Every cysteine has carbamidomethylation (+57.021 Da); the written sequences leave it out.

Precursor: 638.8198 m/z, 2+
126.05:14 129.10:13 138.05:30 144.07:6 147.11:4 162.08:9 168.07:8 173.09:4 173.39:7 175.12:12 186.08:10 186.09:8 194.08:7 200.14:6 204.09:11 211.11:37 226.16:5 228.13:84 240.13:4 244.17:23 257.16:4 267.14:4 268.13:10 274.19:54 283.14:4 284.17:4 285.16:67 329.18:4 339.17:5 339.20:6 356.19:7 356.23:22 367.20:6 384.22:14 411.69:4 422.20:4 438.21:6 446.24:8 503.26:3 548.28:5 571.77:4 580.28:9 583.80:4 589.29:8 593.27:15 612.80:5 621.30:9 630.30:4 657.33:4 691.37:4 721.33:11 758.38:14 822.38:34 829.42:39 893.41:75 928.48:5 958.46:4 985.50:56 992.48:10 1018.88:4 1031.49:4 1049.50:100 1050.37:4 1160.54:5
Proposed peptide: VQGVATQM(+15.99)GDVR [0.99]
Modified residues: oxidation on M8 | Elemental formula: C51H89N17O19S | Calculated monoisotopic mass: 1275.6241 Da | Mass error: +0.7 ppm | Neutral mass: 1275.625 Da | Residues whose order the peaks leave open: G9-D10
What each peak is:
m/z 173.09: internal AT
m/z 175.12: y1+
m/z 186.09: internal QG
m/z 200.14: a2+
m/z 211.11: b2-NH3+
m/z 228.13: b2+
m/z 257.16: a3+
m/z 267.14: b3-H2O+
m/z 268.13: b3-NH3+
m/z 274.19: y2+
m/z 285.16: b3+
m/z 329.18: internal GVAT
m/z 356.19: internal QGVA
m/z 356.23: a4+
m/z 367.20: b4-NH3+
m/z 384.22: b4+
m/z 411.69: y7++
m/z 438.21: y8-H2O++
m/z 446.24: y4+
m/z 580.28: y11-H2O++
m/z 589.29: y11++
m/z 593.27: y5+
m/z 630.30: parent-NH3++
m/z 657.33: y6-CH4SO+
m/z 721.33: y6+
m/z 758.38: y7-CH4SO+
m/z 822.38: y7+
m/z 829.42: y8-CH4SO+
m/z 893.41: y8+
m/z 928.48: y9-CH4SO+
m/z 985.50: y10-CH4SO+
m/z 992.48: y9+
m/z 1031.49: y10-H2O+
m/z 1049.50: y10+
m/z 1160.54: y11-NH3+

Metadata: Sample details: organism: human gut microbiota; material: fecal microbes (stool). Proteolysis was carried out with trypsin. Instrument = Orbitrap Fusion; fragmentation = HCD.